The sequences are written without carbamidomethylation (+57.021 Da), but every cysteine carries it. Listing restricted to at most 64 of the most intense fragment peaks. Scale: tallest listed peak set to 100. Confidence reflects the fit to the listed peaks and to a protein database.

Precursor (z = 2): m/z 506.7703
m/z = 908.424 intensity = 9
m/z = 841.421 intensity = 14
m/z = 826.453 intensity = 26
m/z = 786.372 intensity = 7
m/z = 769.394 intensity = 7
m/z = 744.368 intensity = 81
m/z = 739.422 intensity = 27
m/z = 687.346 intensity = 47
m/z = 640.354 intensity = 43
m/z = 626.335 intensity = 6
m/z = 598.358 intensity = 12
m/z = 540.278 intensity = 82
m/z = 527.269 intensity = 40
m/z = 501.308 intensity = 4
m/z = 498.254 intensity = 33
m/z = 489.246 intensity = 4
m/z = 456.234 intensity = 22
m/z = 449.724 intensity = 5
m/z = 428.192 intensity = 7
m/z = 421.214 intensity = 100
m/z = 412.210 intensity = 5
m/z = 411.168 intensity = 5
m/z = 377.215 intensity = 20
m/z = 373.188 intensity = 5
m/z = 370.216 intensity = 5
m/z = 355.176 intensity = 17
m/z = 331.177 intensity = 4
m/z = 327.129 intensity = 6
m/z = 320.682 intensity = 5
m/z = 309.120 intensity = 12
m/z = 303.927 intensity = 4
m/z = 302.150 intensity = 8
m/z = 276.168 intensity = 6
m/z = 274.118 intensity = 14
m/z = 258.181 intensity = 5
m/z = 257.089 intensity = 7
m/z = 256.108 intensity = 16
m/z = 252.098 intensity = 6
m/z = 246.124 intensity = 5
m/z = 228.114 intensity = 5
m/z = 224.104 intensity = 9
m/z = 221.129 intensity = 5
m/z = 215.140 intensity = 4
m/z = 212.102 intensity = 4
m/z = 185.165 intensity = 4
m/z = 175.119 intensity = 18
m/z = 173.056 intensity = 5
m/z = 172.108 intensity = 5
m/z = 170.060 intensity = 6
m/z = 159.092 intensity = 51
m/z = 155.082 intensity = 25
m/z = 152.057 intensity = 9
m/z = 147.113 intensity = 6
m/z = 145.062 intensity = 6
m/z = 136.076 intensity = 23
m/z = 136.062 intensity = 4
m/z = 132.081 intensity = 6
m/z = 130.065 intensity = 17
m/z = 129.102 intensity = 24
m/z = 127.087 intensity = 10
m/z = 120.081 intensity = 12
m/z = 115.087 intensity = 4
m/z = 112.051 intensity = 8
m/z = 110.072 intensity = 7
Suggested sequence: WSVLAGHSR [secure, 99%]
Calculated monoisotopic mass: 1011.5250 Da
Mass error: +1.0 ppm
Matched intensity: 33%
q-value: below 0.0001
Residues the ladder does not order: G6-S8
Fragment matches: 175.119 -> y1, 456.234 -> y4, 527.269 -> y5, 640.354 -> y6, 320.682 -> y6(2+), 739.422 -> y7, 370.216 -> y7(2+), 826.453 -> y8, 274.118 -> b2, 373.188 -> b3, 256.108 -> b2-H2O, 355.176 -> b3-H2O, 246.124 -> a2, 498.254 -> prec-NH3(2+), 110.072 -> imm(H), 159.092 -> imm(W)
Apparently also in the isolation window: DGPGFYTTR (2+), giving 173.056 -> b2, 276.168 -> y2, 327.129 -> b4, 377.215 -> y3, 540.278 -> y4, 687.346 -> y5, 744.368 -> y6, 841.421 -> y7

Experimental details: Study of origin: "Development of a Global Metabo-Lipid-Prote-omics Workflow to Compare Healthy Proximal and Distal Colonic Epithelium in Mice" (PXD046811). In terms of species, the sample is from Mus musculus. Sample conditions: genotype: wild type; health: healthy. The enzyme used for digestion was trypsin. Instrument: Q Exactive HF-X, HCD.